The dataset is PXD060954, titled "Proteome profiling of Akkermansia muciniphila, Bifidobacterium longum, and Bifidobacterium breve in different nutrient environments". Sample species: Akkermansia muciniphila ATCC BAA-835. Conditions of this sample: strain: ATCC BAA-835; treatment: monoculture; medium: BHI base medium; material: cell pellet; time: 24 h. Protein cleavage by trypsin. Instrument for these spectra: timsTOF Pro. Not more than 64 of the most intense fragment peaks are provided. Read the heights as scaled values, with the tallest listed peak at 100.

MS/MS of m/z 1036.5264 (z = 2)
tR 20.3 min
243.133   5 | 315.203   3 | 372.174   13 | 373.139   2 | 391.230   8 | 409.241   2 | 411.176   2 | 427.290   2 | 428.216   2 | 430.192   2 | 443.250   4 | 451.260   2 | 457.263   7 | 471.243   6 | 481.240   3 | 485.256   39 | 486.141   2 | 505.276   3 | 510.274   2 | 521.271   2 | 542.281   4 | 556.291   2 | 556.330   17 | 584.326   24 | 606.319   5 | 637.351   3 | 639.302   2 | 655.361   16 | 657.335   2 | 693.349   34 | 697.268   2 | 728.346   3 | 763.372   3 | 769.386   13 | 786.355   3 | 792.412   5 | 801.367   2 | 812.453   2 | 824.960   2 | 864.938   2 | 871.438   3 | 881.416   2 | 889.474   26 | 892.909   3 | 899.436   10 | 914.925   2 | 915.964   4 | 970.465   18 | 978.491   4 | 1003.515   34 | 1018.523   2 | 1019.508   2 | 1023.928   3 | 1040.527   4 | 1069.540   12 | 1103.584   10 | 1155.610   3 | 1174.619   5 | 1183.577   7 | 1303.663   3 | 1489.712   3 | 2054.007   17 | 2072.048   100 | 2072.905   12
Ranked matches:
1) IEELVADEAVNPVSTNPFK: 0.99
PTMs: none | Elemental formula: C92H146N22O32 | Calculated monoisotopic mass: 2071.0474 Da | Error: -4.4 ppm | Intensity explained: 73% | From protein: Tryptophanase (Amuc_1995, B2UP35) | Location: 151-169 | Organism: Akkermansia muciniphila | Observed mass: 2071.038 Da | Residues whose order the peaks leave open: I1-E2, D7-E8, P17-K19
Assignments:
ion	m/z
y3+	391.23
y4+	505.28
y5+	606.32
y6+	693.35
y7+	792.41
y8+	889.47
y9+	1003.52
b2+	243.13
b3+	372.17
b4+	485.26
b5+	584.33
b6+	655.36
b8+	899.44
b9+	970.47
b10+	1069.54
b11+	1183.58
y11-H2O+	1155.61
b6-H2O+	637.35
b8-H2O+	881.42
a4+	457.26
a5+	556.33
a8+	871.44
precursor+	2072.05
int. EELV	471.24